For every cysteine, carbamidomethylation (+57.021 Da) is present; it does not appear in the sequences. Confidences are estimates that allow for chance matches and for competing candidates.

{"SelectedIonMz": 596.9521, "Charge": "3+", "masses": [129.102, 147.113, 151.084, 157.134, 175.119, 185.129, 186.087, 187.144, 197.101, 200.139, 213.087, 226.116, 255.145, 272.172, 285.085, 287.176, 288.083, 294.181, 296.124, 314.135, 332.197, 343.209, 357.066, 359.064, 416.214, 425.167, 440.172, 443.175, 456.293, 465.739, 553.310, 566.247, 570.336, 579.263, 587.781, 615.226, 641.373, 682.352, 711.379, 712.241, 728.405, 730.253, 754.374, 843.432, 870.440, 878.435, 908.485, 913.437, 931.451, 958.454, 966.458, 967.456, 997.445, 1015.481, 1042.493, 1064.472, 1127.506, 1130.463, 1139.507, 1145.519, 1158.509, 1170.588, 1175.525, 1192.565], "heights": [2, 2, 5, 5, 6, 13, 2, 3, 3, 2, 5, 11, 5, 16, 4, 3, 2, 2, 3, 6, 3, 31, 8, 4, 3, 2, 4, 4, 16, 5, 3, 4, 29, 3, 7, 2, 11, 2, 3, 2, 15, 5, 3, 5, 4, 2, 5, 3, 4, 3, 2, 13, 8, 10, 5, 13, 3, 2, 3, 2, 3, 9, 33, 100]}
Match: IAFPDTEGN[Deamidated]DSANIAPR
How sure: 98%
Calculated monoisotopic mass: 1787.8326 Da | Precursor mass error: +1.0 ppm | Share of listed intensity explained: 39% | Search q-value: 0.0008 | Stretches of unproven order: I1-A2, P4-E7
Peaks accounted for:
y3: 343.21
y5: 570.34
y2: 272.17
y4: 456.29
y7: 728.41
b2: 185.13
y6: 641.37
y10: 1015.48
y1: 175.12
internal PDT: 314.14
a2: 157.13
y8: 843.43
y2-NH3: 255.15
internal PDTE: 443.18
y5-NH3: 553.31
b3: 332.20
y7-NH3: 711.38
y11-NH3: 1127.51
internal PDT-H2O: 296.12
y9: 958.45
internal GN[Deamidated]D: 288.08
internal PDTEGN[Deamidated]: 615.23
b11-H2O: 1130.46

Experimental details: Origin (species): Candidatus Nitrosocaldus cavascurensis. Conditions of this sample: material: cell membrane fraction; medium: freshwater medium with 1 mM ammonium chloride and 1 mM pyruvate; setting: bioreactor batch culture at 68 °C, pH 7.0; extract: n-dodecyl-beta-D-maltoside solubilized membrane proteins, blue-native PAGE gel bands. Digestion: trypsin. Measured on Q Exactive HF. The peak lists were processed by MaxQuant, which moves fragments of known charge to their 1+ m/z.